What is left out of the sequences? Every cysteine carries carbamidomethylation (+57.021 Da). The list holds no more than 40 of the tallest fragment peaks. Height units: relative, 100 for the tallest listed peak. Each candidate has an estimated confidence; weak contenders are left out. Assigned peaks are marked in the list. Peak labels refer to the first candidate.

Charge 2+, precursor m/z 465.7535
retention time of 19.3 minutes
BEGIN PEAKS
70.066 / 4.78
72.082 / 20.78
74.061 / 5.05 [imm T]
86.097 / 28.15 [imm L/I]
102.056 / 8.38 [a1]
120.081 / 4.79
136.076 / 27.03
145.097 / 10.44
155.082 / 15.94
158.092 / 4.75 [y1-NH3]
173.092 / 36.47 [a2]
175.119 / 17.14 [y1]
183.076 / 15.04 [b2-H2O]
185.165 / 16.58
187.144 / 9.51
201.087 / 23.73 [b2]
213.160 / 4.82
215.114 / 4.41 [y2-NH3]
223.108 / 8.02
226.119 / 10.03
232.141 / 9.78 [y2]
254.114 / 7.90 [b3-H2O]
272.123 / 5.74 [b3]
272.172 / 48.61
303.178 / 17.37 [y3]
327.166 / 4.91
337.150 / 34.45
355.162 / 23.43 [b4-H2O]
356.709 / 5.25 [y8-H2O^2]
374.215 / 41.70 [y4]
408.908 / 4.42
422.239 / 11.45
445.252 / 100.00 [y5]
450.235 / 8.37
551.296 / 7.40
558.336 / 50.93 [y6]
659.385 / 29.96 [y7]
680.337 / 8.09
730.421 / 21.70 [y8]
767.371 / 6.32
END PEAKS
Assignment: EAATLAAAGR (99%)
Molecular formula: C38H67N13O14
Mass error: -0.6 ppm
Share of listed intensity explained: 63%
Source protein: Oxidoreductase (FRAAL3434, Q0RK80)
Residues: 276-285
Taxon: Frankia alni

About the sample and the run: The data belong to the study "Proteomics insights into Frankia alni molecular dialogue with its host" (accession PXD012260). Organism of origin: Frankia alni ACN14a. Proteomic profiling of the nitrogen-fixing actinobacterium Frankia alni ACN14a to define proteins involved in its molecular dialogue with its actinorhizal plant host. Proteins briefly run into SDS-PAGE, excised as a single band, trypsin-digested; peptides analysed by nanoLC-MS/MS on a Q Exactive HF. Recorded for this sample: strain: ACN14a. Cleaved with trypsin.